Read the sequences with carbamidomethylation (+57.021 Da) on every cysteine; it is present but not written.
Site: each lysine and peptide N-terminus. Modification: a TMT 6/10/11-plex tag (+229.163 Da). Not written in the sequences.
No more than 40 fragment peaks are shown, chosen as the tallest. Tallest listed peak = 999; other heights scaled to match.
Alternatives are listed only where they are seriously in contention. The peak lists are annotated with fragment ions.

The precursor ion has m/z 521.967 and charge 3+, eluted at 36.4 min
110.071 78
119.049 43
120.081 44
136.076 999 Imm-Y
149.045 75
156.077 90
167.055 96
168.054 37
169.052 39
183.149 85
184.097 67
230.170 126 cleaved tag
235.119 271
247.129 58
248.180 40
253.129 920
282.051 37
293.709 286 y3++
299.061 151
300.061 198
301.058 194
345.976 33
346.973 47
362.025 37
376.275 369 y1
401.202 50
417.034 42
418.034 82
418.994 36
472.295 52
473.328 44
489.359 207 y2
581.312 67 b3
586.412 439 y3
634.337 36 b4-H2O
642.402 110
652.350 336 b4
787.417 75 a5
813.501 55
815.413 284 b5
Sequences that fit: {"YSTAYYPLK": "high, 99%"}
Mods: only the fixed ones | Molecular formula: C70[13C]8H116N12[15N]2O19 | Intensity explained: 51% | Bonds covered: 6 of 8 | Specificity: one end was not made by the enzyme

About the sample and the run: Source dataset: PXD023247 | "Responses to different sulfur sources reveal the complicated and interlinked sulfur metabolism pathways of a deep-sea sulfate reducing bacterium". Biological source: Oceanidesulfovibrio marinus. Experimental condition: run type: fraction series; strain: CS1; material: cells. The protein sample was treated with trypsin for digestion. Acquisition details: instrument Q Exactive Plus, fragmentation HCD.